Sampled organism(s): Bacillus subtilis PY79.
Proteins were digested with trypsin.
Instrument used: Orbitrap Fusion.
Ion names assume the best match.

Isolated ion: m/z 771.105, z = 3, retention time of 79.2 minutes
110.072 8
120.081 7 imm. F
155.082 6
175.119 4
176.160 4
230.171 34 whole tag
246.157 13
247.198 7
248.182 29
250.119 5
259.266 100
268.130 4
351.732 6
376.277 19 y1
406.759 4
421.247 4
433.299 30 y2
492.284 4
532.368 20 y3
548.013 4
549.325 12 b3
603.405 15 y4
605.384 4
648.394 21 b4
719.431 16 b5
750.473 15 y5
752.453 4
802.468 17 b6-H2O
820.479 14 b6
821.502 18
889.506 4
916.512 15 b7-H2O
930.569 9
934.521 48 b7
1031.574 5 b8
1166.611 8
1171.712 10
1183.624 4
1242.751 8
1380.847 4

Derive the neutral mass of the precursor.
Applying (m/z − 1.00728) × 3 yields 2310.293 Da.

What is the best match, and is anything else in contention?
(tmt)-GYVVATNPSTASIAFAVGK(tmt) (0.99)

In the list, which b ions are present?
b3, b4, b5, b6, b7 and b8.

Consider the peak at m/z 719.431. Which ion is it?
Ion: b5. m/z: 719.431. Corresponds to the first 5 residues (GYVVA), charge 1+.

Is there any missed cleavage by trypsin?
It has none.

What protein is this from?
Putative sporulation hydrolase CotR (cotR, O06996), residues 170 to 188.